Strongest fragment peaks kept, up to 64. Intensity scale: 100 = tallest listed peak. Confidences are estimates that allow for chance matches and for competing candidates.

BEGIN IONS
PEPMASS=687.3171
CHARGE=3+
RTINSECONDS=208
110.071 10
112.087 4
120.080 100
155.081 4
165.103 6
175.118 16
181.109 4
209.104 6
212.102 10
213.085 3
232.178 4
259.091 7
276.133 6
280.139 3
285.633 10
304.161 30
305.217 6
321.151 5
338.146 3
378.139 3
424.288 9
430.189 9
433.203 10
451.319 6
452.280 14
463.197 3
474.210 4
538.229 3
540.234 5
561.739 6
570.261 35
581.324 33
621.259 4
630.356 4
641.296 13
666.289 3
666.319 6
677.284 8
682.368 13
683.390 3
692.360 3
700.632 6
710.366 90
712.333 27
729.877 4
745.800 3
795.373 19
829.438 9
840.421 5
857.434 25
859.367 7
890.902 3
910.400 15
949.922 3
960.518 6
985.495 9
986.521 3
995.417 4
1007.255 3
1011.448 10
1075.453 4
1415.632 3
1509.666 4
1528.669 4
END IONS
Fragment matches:
110.071: imm H
112.087: imm R-NH3
120.080: imm F
175.118: y1
181.109: int. AH-CO
209.104: int. AH
259.091: int. EE
276.133: int. FQ
280.139: int. AAH
285.633: y4^2
304.161: y2
321.151: y5^2
338.146: int. AHE
424.288: a1
430.189: y7^2
433.203: y3
452.280: b1
538.229: y9^2
570.261: y4
581.324: b2
641.296: y5
682.368: a3
692.360: b3-H2O
710.366: b3
712.333: y6
795.373: y7-CH4SO
829.438: a4
857.434: b4
859.367: y7
910.400: y8-CH4SO
985.495: b5
1011.448: y9-CH4SO
1075.453: y9
Proposed peptide: [TMTpro]-FEEFQTDM[Oxidation]AAHEER
P(correct): 99%
Mods: a TMTpro tag on the N-terminus and oxidation on M8; Chemical formula: C82[13C]7H131N21[15N]2O31S; Theoretical neutral mass: 2058.9278 Da; Explained intensity: 80%; Protein match: Spectrin alpha chain, non-erythrocytic 1 (SPTAN1, Q13813); Species: Homo sapiens; Stretches of unproven order: T6-D7

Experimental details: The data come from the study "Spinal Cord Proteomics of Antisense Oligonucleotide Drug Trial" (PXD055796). The sample was obtained from Homo sapiens. Conditions of this sample: run type: fraction series; material: spinal cord tissue; extract: high-pH reversed-phase peptide fraction; fraction: 43. Digestion was done with trypsin. The instrument was Orbitrap Astral, and the fragmentation method was HCD.